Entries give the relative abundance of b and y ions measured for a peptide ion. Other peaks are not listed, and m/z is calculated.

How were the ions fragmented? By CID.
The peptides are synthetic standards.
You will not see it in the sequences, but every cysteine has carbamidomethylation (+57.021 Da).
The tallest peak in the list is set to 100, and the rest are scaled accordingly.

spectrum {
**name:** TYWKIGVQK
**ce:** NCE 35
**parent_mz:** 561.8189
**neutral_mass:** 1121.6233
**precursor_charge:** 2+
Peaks
265.118	29 = b2
275.171	6 = y2
374.240	4 = y3
375.203	3 = b6 2+
424.737	4 = b7 2+
429.763	91 = y7 2+
431.261	48 = y4
451.198	16 = b3
488.766	4 = b8 2+
511.295	20 = y8 2+
544.345	100 = y5
579.293	7 = b4
672.440	49 = y6
692.377	19 = b5
749.398	4 = b6
848.466	16 = b7
858.520	96 = y7
976.525	16 = b8
}

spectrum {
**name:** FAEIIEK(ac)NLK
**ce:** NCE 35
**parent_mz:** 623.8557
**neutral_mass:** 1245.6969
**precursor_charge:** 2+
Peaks
219.113	15 = b2
260.197	3 = y2
348.155	35 = b3
374.240	17 = y3
393.740	4 = y6 2+
461.239	38 = b4
514.803	17 = y8 2+
544.345	25 = y4
550.803	3 = b9 2+
574.324	28 = b5
673.388	67 = y5
703.366	12 = b6
786.472	100 = y6
873.472	13 = b7
899.556	43 = y7
987.515	4 = b8
1028.599	26 = y8
1099.636	3 = y9
1100.599	15 = b9
}

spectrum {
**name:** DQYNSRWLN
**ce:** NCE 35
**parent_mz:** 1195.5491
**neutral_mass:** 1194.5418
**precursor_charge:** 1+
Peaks
675.357	1 = y5
764.332	8 = b6
950.411	2 = b7
952.464	2 = y7
1063.496	88 = b8
1080.522	100 = y8
}

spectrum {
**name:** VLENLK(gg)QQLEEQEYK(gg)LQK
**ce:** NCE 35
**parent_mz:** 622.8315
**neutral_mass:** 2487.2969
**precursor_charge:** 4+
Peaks
213.160	5 = b2
342.202	2 = b3
388.255	3 = y3
397.232	2 = y5 2+
406.237	1 = b6 2+
456.245	2 = b4
461.753	1 = y6 2+
470.267	4 = b7 2+
517.267	2 = y11 3+
525.783	2 = y7 2+
534.296	2 = b8 2+
559.953	5 = y12 3+
569.329	5 = b5
590.304	4 = y8 2+
630.393	3 = y4
640.666	8 = y13 3+
654.825	7 = y9 2+
655.359	4 = b10 2+
678.360	6 = y14 3+
711.367	17 = y10 2+
716.375	10 = y15 3+
719.880	1 = b11 2+
738.718	1 = b16 3+
759.389	100 = y16 3+
775.396	10 = y11 2+
781.404	1 = b17 3+
783.910	1 = b12 2+
793.457	4 = y5
797.083	30 = y17 3+
811.467	3 = b6
839.426	11 = y12 2+
848.431	1 = b13 2+
922.499	2 = y6
960.495	2 = y13 2+
1017.037	1 = y14 2+
}

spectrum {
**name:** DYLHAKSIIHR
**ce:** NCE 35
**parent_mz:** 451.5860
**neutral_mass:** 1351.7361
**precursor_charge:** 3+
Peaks
156.593	2 = y2 2+
175.119	13 = y1
213.135	5 = y3 2+
269.677	4 = y4 2+
279.098	28 = b2
312.178	24 = y2
313.193	22 = y5 2+
364.690	5 = b6 2+
377.240	6 = y6 2+
392.182	5 = b3
408.206	9 = b7 2+
412.759	19 = y7 2+
425.262	54 = y3
464.748	7 = b8 2+
481.288	94 = y8 2+
521.290	4 = b9 2+
529.241	22 = b4
537.830	100 = y9 2+
538.346	87 = y4
589.819	10 = b10 2+
600.278	9 = b5
619.362	5 = y10 2+
625.378	24 = y5
728.373	16 = b6
753.473	4 = y6
815.405	2 = b7
824.510	5 = y7
928.489	2 = b8
}

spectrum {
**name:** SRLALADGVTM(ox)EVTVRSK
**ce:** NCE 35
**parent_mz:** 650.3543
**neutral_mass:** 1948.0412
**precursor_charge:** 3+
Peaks
214.634	2 = b4 2+
234.145	1 = y2
244.140	4 = b2
245.161	6 = y4 2+
271.176	1 = b5 2+
295.685	1 = y5 2+
345.219	2 = y6 2+
357.224	2 = b3
364.208	1 = b7 2+
390.246	7 = y3
392.719	2 = b8 2+
409.740	5 = y7 2+
428.262	6 = b4
442.253	8 = b9 2+
483.258	15 = y8 2+
489.314	14 = y4
492.777	15 = b10 2+
533.782	26 = y9 2+
541.346	9 = b5
566.295	5 = b11 2+
583.316	7 = y10 2+
590.362	36 = y5
611.827	29 = y11 2+
612.383	27 = b6
630.816	29 = b12 2+
669.340	12 = y12 2+
680.350	4 = b13 2+
689.430	18 = y6
704.859	26 = y13 2+
727.410	20 = b7
730.874	15 = b14 2+
761.401	21 = y14 2+
780.409	10 = b15 2+
784.431	23 = b8
796.919	55 = y15 2+
818.473	19 = y7
853.461	100 = y16 2+
858.459	14 = b16 2+
883.500	30 = b9
901.975	17 = b17 2+
965.508	9 = y8
984.547	13 = b10
1066.556	7 = y9
1165.625	1 = y10
1260.625	3 = b12
1359.694	2 = b13
}

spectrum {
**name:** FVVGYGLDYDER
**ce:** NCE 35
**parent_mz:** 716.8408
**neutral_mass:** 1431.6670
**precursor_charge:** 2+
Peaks
247.144	16 = b2
304.162	24 = y2
346.213	8 = b3
403.234	7 = b4
419.188	7 = y3
515.727	6 = y8 2+
544.238	3 = y9 2+
566.297	24 = b5
582.252	15 = y4
593.772	61 = y10 2+
623.319	14 = b6
643.307	9 = y11 2+
697.279	35 = y5
736.403	8 = b7
810.363	17 = y6
851.430	7 = b8
867.384	100 = y7
1014.493	3 = b9
1030.448	26 = y8
1087.469	69 = y9
1129.520	12 = b10
1186.537	40 = y10
1258.563	3 = b11
}

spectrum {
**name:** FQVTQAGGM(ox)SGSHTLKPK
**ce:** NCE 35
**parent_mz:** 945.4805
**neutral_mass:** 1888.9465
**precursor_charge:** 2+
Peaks
276.134	7 = b2
372.261	18 = y3
375.203	7 = b3
476.250	4 = b4
477.772	4 = y9 2+
485.345	4 = y4
586.392	14 = y5
604.309	14 = b5
675.346	11 = b6
703.312	7 = b14 2+
723.451	11 = y6
758.383	29 = y15 2+
759.854	18 = b15 2+
789.389	7 = b8
807.917	25 = y16 2+
810.483	4 = y7
823.901	11 = b16 2+
867.505	18 = y8
871.946	14 = y17 2+
872.428	7 = b17 2+
936.424	100 = b9
954.537	7 = y9
1101.572	4 = y10
1158.594	11 = y11
1167.510	4 = b12
1215.615	36 = y12
1286.652	32 = y13
1304.569	4 = b13
1414.711	4 = y14
1515.758	11 = y15
1518.701	14 = b15
1614.827	4 = y16
1646.796	25 = b16
}

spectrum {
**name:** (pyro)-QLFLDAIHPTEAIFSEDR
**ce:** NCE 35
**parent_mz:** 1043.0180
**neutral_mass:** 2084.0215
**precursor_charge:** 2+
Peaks
372.192	5 = b3
485.276	8 = b4
506.221	2 = y4
582.780	2 = y10 2+
600.303	22 = b5
651.310	7 = y11 2+
653.289	7 = y5
671.340	28 = b6
743.370	13 = y13 2+
766.373	4 = y6
784.424	6 = b7
800.884	3 = y14 2+
837.410	8 = y7
857.426	2 = y15 2+
921.483	29 = b8
930.960	2 = y16 2+
966.453	3 = y8
1067.500	6 = y9
1164.553	100 = y10
1248.626	3 = b11
1301.612	46 = y11
1319.663	2 = b12
1414.696	5 = y12
1432.747	4 = b13
1485.733	2 = y13
1579.816	2 = b14
1600.760	2 = y14
1795.890	1 = b16
1910.917	2 = b17
}

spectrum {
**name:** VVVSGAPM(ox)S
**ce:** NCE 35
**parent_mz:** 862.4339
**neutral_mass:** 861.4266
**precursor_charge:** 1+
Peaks
253.085	1 = y2
350.138	100 = y3
421.175	5 = y4
478.197	7 = y5
513.303	15 = b6
565.229	19 = y6
610.356	2 = b7
664.297	15 = y7
757.391	11 = b8
}

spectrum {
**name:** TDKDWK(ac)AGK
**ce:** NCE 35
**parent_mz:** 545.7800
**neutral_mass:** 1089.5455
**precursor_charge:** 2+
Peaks
204.134	7 = y2
217.082	3 = b2
275.171	13 = y3
345.177	5 = b3
437.743	100 = y7 2+
445.277	14 = y4
460.204	22 = b4
472.727	3 = b8 2+
495.256	21 = y8 2+
631.356	40 = y5
646.283	6 = b5
746.383	60 = y6
816.389	13 = b6
874.478	15 = y7
887.426	11 = b7
944.447	7 = b8
989.505	1 = y8
}

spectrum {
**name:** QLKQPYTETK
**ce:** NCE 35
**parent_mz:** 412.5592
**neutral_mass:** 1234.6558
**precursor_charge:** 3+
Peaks
248.160	100 = y2
370.245	70 = b3
377.203	10 = y3
478.251	100 = y4
494.759	30 = b8 2+
498.303	30 = b4
}